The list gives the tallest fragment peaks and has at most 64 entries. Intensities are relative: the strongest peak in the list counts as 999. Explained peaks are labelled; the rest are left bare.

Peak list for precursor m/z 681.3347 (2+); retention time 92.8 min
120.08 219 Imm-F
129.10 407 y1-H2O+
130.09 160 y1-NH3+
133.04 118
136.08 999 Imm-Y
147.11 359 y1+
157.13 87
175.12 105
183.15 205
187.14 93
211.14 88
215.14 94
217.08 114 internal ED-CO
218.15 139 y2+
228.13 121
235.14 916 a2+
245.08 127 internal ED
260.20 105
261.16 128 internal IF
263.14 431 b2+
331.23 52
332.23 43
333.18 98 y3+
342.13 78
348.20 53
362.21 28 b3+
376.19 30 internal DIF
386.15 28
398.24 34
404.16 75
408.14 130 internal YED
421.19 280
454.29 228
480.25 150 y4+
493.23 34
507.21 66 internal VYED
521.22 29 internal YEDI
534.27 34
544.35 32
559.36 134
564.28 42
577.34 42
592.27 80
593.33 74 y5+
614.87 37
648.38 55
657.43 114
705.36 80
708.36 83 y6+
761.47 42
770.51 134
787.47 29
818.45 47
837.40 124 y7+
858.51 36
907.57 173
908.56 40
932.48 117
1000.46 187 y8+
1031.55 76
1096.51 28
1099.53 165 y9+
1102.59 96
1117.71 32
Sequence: YVVYEDIFDAK [0.99]
Modifications: none
Monoisotopic mass: 1360.6551 Da
Error: -0.2 ppm
Matched intensity: 60%
Organism: Homo sapiens
Precursor neutral mass: 1360.655 Da
Termini: one end was not made by the enzyme
Stretches of unproven order: Y1-V2

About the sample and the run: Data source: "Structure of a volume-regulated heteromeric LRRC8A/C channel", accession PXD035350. The study's record names Homo sapiens and Mus musculus. Protein digestion was performed with trypsin. Which instrument? Orbitrap Exploris 480.